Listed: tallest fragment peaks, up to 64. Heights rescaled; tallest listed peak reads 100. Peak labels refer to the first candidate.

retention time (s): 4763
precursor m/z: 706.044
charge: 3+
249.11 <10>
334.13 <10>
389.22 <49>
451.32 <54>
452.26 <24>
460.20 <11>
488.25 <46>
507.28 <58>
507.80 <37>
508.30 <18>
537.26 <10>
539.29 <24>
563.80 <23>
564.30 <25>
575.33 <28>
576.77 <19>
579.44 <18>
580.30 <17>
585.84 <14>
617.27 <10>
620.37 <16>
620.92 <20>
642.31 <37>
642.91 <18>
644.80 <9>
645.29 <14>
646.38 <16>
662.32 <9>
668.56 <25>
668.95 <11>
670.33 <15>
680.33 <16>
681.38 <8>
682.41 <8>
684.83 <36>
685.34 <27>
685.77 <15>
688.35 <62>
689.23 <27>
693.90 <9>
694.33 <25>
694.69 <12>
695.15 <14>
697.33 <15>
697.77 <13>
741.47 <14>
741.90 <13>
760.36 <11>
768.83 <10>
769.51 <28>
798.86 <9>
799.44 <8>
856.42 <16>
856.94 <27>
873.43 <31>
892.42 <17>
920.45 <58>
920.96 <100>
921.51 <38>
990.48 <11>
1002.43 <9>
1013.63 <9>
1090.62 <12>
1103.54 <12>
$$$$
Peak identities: 249.11 = a2, 334.13 = b3, 451.32 = y1, 507.28 = y6^2+, 617.27 = b6-H2O, 620.37 = y8^2+, 668.56 = y15^3+, 684.83 = y9^2+, 741.47 = y10^2+, 769.51 = y4-H2O, 798.86 = y11^2+, 856.94 = y12^2+, 920.96 = y14^2+, 990.48 = b9, 1013.63 = y6, 1103.54 = b10
Candidate: IYGADDIELLPEAQHK[TMTpro]
P(correct): 99%
Other contenders: none
PTMs: a TMTpro tag on K16; Matched intensity: 30%; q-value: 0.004; Protein: C-1-tetrahydrofolate synthase, cytoplasmic (MTHFD1, P11586); Stretches of unproven order: P11-H15

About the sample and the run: Taxon: Homo sapiens. The sample: strain: Ramos; material: cells; extract: streptavidin enrichment of probe-labelled proteins (protein-directed ABPP); method: TMT multiplex, MS3, Orbitrap; multiplexed conditions: DMSO or competitors FWG-1A, FWG-1B, FWG-2A, FWG-2B (50 µM, 3 h) followed by alkyne probes FWG-3A, FWG-3B, FWG-4A, FWG-4B (10 µM, 1 h); fraction: 04. Digest: trypsin. Fragmented by CID. Fragment masses are of low resolution, good to about 0.5 m/z.